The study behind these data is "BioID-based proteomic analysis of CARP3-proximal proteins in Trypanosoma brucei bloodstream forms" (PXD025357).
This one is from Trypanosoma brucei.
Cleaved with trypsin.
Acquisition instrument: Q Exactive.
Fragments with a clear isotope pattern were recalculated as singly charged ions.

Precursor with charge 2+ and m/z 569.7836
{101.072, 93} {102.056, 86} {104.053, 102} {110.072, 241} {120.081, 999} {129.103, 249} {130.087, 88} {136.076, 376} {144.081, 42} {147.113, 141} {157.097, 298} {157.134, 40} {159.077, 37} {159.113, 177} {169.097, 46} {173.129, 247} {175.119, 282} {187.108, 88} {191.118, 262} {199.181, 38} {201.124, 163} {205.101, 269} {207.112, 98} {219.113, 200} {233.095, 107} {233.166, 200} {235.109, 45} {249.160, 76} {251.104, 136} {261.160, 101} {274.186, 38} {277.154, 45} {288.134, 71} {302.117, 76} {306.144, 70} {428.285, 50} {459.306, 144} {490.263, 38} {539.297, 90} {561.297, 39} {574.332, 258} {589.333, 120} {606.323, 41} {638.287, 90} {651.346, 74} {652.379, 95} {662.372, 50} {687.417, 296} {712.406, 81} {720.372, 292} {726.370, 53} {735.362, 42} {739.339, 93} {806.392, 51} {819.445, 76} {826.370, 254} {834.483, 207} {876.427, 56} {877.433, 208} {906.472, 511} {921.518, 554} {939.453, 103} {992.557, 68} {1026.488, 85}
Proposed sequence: TMSVMVESVR (0.99)
Mods: none | Calculated monoisotopic mass: 1137.5522 Da | Precursor error: +0.4 ppm | Cleavages seen: 7 of 9 | Source protein: Rib72 protein-like protein (Tb10.6k15.2920, Q38AJ5) | Residues: 270-279 | Taxon: Trypanosoma brucei
Explained peaks: 102.056 = imm(E); 104.053 = imm(M); 175.119 = y1; 205.101 = a2; 233.095 = b2; 274.186 = y2; 302.117 = b3-H2O; 490.263 = y4; 589.333 = y5; 720.372 = y6; 819.445 = y7; 906.472 = y8